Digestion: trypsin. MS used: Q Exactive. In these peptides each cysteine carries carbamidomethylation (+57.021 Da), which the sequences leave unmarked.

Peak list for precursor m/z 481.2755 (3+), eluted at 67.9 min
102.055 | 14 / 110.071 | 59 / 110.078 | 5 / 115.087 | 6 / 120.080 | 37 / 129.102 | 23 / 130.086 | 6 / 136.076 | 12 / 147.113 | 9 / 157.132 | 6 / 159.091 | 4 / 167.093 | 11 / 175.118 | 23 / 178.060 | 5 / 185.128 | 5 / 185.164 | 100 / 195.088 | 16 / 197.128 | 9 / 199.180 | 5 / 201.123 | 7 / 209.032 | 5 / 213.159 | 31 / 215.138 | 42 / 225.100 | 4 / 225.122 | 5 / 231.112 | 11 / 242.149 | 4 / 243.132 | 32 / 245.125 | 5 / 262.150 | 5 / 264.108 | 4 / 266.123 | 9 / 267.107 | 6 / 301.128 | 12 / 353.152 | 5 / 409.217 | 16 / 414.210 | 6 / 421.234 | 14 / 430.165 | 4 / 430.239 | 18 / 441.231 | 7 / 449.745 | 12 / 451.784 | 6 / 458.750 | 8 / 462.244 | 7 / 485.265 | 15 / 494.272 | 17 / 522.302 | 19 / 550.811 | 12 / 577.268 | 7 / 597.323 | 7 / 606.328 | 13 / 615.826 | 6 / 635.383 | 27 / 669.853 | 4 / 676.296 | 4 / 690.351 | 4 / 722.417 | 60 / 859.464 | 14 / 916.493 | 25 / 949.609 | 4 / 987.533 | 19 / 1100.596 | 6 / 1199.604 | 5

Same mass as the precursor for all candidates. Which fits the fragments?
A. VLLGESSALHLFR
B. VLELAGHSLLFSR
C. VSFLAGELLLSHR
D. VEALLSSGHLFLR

B
Compare the matched b and y ions: 2 for A, 14 for B, 1 for C and 3 for D.

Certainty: confident
What each peak is: 175.118: y1, 262.150: y2, 409.217: y3, 522.302: y4, 635.383: y5, 722.417: y6, 859.464: y7, 430.239: y7++, 916.493: y8, 458.750: y8++, 987.533: y9, 494.272: y9++, 550.811: y10++, 213.159: b2, 245.125: y2-NH3, 421.234: y7-H2O++, 449.745: y8-H2O++, 485.265: y9-H2O++, 606.328: y11-H2O++, 185.164: a2, 157.132: internal-LA-CO, 167.093: internal-GH-CO, 185.128: internal-LA, 195.088: internal-GH, 201.123: internal-SL, 215.138: internal-LE-CO, 225.122: internal-LE-H2O, 242.149: internal-LAG, 243.132: internal-LE, 266.123: internal-AGH, 353.152: internal-AGHS, 102.055: E immonium, 110.071: H immonium, 120.080: F immonium